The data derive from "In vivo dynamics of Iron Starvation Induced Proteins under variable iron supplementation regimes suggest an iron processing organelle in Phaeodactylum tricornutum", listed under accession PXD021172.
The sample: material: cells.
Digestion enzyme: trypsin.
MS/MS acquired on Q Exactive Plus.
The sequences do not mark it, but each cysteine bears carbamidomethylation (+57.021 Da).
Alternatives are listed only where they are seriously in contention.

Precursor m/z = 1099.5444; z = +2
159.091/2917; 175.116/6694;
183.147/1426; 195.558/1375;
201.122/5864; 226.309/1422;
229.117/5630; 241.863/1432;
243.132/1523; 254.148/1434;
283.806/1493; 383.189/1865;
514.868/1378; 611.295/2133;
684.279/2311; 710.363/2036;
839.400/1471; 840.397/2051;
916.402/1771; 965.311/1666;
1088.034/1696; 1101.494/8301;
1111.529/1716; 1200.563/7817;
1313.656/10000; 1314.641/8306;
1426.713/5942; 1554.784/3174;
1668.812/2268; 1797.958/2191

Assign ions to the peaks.
1313.656 -> y11, 1101.494 -> y9, 1200.563 -> y10, 175.116 -> y1, 1426.713 -> y12, 201.122 -> a2, 229.117 -> b2, 1554.784 -> y14, 684.279 -> b7-NH3, 1668.812 -> y15, 611.295 -> y5, 710.363 -> y6, 383.189 -> b4-H2O, 839.400 -> y7

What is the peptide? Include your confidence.
DLATENGALLVFDEVMTGFR (prob. 99%)

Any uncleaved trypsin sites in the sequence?
The peptide contains none.

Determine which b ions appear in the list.
b2.